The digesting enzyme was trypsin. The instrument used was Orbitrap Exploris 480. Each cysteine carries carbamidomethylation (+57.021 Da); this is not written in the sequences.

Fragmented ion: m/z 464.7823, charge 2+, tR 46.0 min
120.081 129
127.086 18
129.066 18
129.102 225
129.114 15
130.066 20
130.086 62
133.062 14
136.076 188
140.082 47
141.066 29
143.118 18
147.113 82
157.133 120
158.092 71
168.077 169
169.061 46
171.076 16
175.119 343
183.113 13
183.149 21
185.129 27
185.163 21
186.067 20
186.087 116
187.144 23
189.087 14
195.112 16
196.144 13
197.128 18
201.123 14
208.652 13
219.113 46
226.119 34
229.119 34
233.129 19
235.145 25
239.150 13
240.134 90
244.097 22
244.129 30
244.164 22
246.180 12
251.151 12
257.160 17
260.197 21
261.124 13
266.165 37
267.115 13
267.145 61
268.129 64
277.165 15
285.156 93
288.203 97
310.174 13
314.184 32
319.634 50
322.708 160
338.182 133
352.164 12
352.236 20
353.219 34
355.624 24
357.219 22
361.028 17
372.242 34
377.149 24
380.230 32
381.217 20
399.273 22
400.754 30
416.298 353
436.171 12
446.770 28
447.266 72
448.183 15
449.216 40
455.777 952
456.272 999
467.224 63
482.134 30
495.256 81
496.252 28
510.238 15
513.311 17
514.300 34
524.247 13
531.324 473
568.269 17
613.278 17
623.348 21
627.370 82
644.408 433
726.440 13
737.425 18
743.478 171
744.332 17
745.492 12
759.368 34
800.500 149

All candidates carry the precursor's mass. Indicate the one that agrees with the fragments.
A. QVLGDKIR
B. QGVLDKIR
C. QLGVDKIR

B, namely QGVLDKIR. Count the b and y ions that match: 7 for A, 13 for B and 7 for C.

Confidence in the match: 0.99
Fragment assignments: 129.114 Imm-R, 158.092 a2+, 168.077 b2-H2O+, 169.061 b2-NH3+, 175.119 y1+, 186.087 b2+, 201.123 internal-LD-CO, 229.119 internal-LD, 244.129 internal-DK, 257.160 a3+, 266.165 y4++, 267.145 b3-H2O+, 268.129 b3-NH3+, 285.156 b3+, 288.203 y2+, 322.708 y5++, 372.242 y6++, 380.230 b4-H2O+, 381.217 b4-NH3+, 399.273 y3-NH3+, 400.754 y7++, 416.298 y3+, 455.777 prec-H2O++, 456.272 prec-NH3++, 495.256 b5-H2O+, 513.311 y4-H2O+, 514.300 y4-NH3+, 531.324 y4+, 623.348 b6-H2O+, 644.408 y5+, 737.425 b7-NH3+, 743.478 y6+, 800.500 y7+